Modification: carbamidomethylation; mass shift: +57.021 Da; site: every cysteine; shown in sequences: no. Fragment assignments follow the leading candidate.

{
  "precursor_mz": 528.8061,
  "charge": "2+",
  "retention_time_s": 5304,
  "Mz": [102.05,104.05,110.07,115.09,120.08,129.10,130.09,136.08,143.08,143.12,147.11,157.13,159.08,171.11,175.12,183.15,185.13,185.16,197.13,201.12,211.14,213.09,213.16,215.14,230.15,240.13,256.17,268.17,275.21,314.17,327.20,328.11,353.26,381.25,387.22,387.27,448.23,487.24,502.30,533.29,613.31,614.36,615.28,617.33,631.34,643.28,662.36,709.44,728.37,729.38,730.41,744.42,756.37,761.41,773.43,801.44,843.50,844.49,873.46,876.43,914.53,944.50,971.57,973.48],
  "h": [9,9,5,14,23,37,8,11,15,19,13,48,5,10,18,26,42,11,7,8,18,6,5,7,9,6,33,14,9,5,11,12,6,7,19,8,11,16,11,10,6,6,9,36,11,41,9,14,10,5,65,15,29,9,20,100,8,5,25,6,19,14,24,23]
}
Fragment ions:
y1 +R: 175.12
y3 +VI: 387.27
y4 +D: 502.30
y5 +D: 617.33
y6 +L: 730.41
y7 +A: 801.44
y8 +I: 914.53
b2 +AA: 143.08
b3 +I: 256.17
b4 +A: 327.20
a2: 115.09
Proposed peptide: AAIALDDVIR
Match confidence: secure, 99%
Competing matches: none close
Cleavages seen: 7 of 9
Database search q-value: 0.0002
Stretches of unproven order: V8-I9
Probably co-isolated: MERPELPIGLPDDIEEKK [z=4] - y1 147.11, y2 275.21, y4 533.29, b5 643.28, b6 756.37, y7 876.43, y8 973.48

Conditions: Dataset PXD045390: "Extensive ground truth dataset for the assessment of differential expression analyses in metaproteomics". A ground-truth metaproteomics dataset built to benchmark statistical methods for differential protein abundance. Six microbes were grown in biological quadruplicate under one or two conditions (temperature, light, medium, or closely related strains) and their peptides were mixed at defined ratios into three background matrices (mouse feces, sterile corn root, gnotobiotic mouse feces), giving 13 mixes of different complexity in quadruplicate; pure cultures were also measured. Cleavage enzyme: trypsin. The spectra come from Orbitrap Exploris 480, and fragmentation was by HCD.